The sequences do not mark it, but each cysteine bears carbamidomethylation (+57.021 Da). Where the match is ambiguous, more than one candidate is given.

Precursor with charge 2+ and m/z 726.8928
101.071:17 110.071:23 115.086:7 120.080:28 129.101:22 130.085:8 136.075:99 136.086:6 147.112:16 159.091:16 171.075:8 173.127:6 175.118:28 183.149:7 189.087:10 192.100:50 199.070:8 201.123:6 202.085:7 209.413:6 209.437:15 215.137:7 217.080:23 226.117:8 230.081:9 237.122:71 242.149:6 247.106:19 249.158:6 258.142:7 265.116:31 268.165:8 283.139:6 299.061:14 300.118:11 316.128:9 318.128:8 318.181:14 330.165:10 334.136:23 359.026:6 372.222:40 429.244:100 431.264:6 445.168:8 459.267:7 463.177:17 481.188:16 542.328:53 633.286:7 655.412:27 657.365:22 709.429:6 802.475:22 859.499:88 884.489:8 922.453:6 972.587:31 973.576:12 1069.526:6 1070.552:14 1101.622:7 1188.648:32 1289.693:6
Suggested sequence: YTSEIGFIIGPQK - 0.99
PTMs: none
Chemical formula: C68H105N15O20
Calculated monoisotopic mass: 1451.7660 Da
Error: +3.5 ppm
Explained intensity: 74%
Bonds covered: 11 of 12
Order not shown by the fragments: P11-Q12
Fragment matches:
147.112 y1
372.222 y3
429.244 y4
542.328 y5
655.412 y6
802.475 y7
859.499 y8
972.587 y9
1101.622 y10
1188.648 y11
1289.693 y12
265.116 b2
481.188 b4
129.101 y1-18
130.085 y1-17
258.142 y2-17
247.106 b2-18
334.136 b3-18
463.177 b4-18
633.286 b6-18
237.122 a2
171.075 int TS-18
189.087 int TS
199.070 int SE-18
217.080 int SE
226.117 int PQ
268.165 int IGP
283.139 int GPQ
300.118 int TSE-18
318.128 int TSE
318.181 int IGF
330.165 int SEI
431.264 int IGFI
101.071 Q immonium
120.080 F immonium
136.075 Y immonium

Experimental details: The peptides result from digestion with trypsin. These spectra were measured on Q Exactive HF-X.